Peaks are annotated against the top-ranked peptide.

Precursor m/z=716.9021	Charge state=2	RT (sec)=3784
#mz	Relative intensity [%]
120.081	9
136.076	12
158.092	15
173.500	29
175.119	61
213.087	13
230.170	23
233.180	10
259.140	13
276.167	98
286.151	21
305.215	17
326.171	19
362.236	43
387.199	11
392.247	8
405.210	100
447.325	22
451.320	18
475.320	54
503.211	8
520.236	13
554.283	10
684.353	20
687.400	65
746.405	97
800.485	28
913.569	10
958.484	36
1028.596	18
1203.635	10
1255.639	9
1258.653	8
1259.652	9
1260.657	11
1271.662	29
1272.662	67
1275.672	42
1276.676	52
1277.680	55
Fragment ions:
175.119	y1
276.167	y2
405.210	y3
520.236	y4
746.405	y6
958.484	y8
362.236	b1
475.320	b2
687.400	b4
800.485	b5
913.569	b6
1028.596	b7
158.092	y1-NH3
259.140	y2-NH3
387.199	y3-H2O
503.211	y4-NH3
447.325	a2
213.087	int. PD
326.171	int. LPD
554.283	int. PDLID
305.215	cleaved tag
Ranked matches:
1. (+304.21)-GLPDLIDETR (prob. 99%)
Modifications: a TMTpro tag on the N-terminus
Chemical formula: C56[13C]7H106N14[15N]2O21
Calculated monoisotopic mass: 1431.7894 Da
Intensity explained: 63%
Bond coverage: 8 of 9
Taxon: Rattus norvegicus
Precursor neutral mass: 1431.790 Da
Residues whose order the peaks leave open: P3-D4

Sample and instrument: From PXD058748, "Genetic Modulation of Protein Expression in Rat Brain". The sample under study is from Rattus norvegicus. Experimental condition: material: whole brain. Protease: trypsin. Acquisition details: instrument Orbitrap Fusion, fragmentation HCD.